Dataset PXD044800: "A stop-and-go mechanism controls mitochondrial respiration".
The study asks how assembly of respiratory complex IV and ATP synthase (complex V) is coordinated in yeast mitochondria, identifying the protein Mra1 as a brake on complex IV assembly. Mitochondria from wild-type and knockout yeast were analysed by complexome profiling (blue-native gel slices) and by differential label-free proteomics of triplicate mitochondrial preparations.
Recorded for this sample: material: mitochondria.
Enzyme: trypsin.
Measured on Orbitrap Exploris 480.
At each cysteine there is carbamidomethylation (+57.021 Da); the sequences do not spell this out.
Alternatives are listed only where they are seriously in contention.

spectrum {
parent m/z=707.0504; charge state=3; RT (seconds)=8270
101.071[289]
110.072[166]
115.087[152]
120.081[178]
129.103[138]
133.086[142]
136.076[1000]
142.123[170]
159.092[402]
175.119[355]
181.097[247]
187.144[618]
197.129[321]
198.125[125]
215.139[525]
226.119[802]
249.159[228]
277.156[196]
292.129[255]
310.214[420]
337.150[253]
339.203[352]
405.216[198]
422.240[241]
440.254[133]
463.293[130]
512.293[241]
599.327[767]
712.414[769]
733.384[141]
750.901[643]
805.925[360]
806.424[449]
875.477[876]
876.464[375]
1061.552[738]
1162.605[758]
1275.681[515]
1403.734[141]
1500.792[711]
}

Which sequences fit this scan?
LTIYQPQLTWYLSSLHR, probability 99%

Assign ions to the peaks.
| m/z | ion |
|---|---|
| 175.119 | y1 |
| 512.293 | y4 |
| 599.327 | y5 |
| 712.414 | y6 |
| 875.477 | y7 |
| 1061.552 | y8 |
| 1162.605 | y9 |
| 1275.681 | y10 |
| 1403.734 | y11 |
| 1500.792 | y12 |
| 750.901 | y12^2+ |
| 215.139 | b2 |
| 805.925 | y13-18^2+ |
| 806.424 | y13-17^2+ |
| 197.129 | b2-18 |
| 310.214 | b3-18 |
| 187.144 | a2 |
| 198.125 | internal-QP-28 |
| 226.119 | internal-QP |
| 249.159 | internal-IY-28 |
| 277.156 | internal-IY |
| 292.129 | internal-YQ |
| 339.203 | internal-PQL |
| 405.216 | internal-IYQ |
| 101.071 | Imm-Q |
| 110.072 | Imm-H |
| 136.076 | Imm-Y |
| 159.092 | Imm-W |

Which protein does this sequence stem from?
Succinate dehydrogenase [ubiquinone] cytochrome b subunit, mitochondrial (SDH3, P33421), residues 81 to 97.

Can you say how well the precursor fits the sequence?
The deviation from the calculated m/z of 707.0493 is +1.5 ppm.

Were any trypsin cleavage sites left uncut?
No, none.